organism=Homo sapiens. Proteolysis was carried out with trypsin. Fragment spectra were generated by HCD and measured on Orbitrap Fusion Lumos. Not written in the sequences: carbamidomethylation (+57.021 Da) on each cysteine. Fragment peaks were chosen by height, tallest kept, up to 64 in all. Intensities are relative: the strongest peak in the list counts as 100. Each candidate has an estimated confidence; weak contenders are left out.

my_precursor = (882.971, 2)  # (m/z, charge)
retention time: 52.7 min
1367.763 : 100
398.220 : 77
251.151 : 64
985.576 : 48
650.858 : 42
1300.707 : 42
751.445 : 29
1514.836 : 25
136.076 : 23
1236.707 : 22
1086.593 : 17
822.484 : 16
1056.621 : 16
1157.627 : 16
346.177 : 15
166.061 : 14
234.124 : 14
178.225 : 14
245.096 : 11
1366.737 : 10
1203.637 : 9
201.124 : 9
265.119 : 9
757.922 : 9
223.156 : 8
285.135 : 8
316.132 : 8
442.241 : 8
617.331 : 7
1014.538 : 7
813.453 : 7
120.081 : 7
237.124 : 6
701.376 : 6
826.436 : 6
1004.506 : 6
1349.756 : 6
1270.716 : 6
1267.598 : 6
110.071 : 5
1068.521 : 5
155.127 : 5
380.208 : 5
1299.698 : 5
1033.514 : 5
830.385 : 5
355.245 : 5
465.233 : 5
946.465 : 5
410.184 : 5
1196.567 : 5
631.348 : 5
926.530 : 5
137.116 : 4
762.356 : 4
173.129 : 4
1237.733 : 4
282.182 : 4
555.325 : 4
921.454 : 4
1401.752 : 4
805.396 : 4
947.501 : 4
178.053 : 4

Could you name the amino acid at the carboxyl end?
Lysine, symbol K.

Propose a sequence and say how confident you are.
- VTYTPM[Oxidation]APGSYLISIK[Label:13C(6)15N(2)] (99%)

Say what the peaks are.
* 155.127 = y1
* 355.245 = y3
* 985.576 = y9
* 1056.621 = y10
* 1203.637 = y11
* 1300.707 = y12
* 650.858 = y12^2
* 1401.752 = y13
* 701.376 = y13^2
* 201.124 = b2
* 465.233 = b4
* 137.116 = y1-H2O
* 1236.707 = y12-CH4SO
* 346.177 = b3-H2O
* 762.356 = b7-H2O
* 173.129 = a2
* 316.132 = int(PM[Oxidation]A)
* 631.348 = int(PGSYLI)
* 136.076 = immonium Y

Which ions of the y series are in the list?
y1, y3, y9, y10, y11, y12 and y13.

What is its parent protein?
Filamin-A (FLNA, P21333), residues 2485 to 2500.

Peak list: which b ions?
b2 and b4.